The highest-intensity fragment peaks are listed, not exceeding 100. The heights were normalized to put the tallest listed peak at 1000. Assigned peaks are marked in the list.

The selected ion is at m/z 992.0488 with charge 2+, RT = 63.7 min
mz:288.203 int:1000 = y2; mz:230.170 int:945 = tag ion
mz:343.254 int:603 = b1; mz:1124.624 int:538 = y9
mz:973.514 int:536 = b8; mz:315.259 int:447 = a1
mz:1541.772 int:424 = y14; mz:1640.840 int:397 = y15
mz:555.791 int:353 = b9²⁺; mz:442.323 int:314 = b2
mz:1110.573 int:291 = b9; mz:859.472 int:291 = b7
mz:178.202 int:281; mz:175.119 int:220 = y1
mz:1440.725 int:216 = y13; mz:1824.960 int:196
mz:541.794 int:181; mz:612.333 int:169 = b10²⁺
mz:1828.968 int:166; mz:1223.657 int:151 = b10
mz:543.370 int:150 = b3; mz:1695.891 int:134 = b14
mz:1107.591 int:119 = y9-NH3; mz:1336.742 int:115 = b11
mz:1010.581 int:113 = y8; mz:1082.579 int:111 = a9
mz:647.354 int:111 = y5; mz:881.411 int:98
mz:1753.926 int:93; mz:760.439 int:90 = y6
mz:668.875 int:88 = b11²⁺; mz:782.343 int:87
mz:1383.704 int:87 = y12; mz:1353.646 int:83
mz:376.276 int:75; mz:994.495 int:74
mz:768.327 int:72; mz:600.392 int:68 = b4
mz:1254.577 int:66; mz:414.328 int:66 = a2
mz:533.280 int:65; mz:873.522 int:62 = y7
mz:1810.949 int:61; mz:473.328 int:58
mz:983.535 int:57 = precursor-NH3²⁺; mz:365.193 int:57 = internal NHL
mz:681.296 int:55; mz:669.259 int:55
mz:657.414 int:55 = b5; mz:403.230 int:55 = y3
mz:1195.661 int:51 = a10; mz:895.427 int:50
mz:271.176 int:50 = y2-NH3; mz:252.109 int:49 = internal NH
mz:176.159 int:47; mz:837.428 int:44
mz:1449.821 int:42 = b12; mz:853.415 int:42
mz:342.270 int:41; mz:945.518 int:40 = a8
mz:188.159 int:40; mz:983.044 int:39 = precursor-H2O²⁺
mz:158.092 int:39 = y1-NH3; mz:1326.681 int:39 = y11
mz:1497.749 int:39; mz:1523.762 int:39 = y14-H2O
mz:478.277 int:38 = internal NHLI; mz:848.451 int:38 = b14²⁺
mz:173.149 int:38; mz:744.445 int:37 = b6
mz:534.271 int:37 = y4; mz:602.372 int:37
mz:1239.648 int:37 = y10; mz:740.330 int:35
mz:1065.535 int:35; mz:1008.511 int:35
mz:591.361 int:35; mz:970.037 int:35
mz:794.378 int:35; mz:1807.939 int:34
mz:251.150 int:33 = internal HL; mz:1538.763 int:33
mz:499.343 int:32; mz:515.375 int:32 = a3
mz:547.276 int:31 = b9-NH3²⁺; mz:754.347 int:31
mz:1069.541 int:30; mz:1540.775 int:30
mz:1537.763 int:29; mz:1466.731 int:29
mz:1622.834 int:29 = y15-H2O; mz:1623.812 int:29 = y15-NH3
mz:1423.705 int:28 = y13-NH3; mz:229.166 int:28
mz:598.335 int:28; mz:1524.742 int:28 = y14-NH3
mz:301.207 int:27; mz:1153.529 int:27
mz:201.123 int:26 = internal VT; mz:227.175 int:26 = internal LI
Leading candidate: [+229.1629]-IVTGGSDNHLILMDLR [0.99]
PTMs: a TMT 6/10/11-plex tag on the N-terminus
Molecular formula: C83[13C]4H148N23[15N]O26S
Precursor error: +0.4 ppm
Share of listed intensity explained: 77%
Protein: Serine hydroxymethyltransferase, cytosolic (Shmt1, P50431)
Organism: Mus musculus
Residues the ladder does not order: none

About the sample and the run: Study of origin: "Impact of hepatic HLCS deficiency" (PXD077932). Sampled organism(s): Mus musculus. Conditions of this sample: run type: fraction series; material: liver; genotype: Hlcs floxed; time: 24 h fasted; tmt mix: eGFP-injected control and iCre-injected Hlcs liver knockout; fraction: 7. Digestion was done with trypsin. Fragmentation: HCD; instrument: Orbitrap Fusion Lumos.